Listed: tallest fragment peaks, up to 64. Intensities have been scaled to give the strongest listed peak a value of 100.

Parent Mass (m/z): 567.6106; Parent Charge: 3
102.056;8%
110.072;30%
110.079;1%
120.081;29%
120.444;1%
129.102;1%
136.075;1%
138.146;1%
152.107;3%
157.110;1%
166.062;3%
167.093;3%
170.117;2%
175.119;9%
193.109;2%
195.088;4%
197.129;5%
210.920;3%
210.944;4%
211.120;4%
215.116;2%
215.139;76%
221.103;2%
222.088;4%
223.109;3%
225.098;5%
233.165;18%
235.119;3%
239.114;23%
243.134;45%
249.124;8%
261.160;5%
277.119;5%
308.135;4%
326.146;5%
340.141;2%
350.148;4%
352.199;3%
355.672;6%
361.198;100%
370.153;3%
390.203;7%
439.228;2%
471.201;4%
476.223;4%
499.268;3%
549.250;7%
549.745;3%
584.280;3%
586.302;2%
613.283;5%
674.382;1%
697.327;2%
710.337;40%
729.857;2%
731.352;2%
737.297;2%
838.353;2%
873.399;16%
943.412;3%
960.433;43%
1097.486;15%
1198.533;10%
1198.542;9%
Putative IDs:
  LEFITHSYPHDWR (prob. 0.99)
Mods: none | Elemental formula: C80H109N21O21 | Calculated mass: 1699.8107 Da | Protein: Isoleucine--tRNA ligase (ileS, Q45477) | Species: Bacillus subtilis | Observed mass: 1699.810 Da | Order not shown by the fragments: L1-E2
What each peak is:
Imm-E: 102.056
Imm-H: 110.072
Imm-F: 120.081
Imm-Y: 136.075
y1-H2O: 157.110
y1: 175.119
internal TH-CO: 211.120
a2: 215.139
internal TH-H2O: 221.103
internal HS: 225.098
internal FI-CO: 233.165
internal PH: 235.119
internal TH: 239.114
b2: 243.134
internal EF-CO: 249.124
internal FI: 261.160
internal EF: 277.119
internal THS-H2O: 308.135
internal THS: 326.146
internal PHD: 350.148
internal ITH: 352.199
y5^2: 355.672
y2: 361.198
b3: 390.203
internal ITHS: 439.228
y3: 476.223
internal FITH: 499.268
y8^2: 549.250
y4: 613.283
y5: 710.337
y11^2: 729.857
y6: 873.399
y7-NH3: 943.412
y7: 960.433
y8: 1097.486
y9: 1198.542

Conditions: Species sampled: Bacillus subtilis subsp. subtilis str. 168. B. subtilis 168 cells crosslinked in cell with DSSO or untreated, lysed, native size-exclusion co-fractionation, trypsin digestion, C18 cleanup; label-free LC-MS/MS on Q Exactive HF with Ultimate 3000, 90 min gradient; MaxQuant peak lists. Recorded for this sample: strain: 168. Proteins were subjected to digestion with trypsin.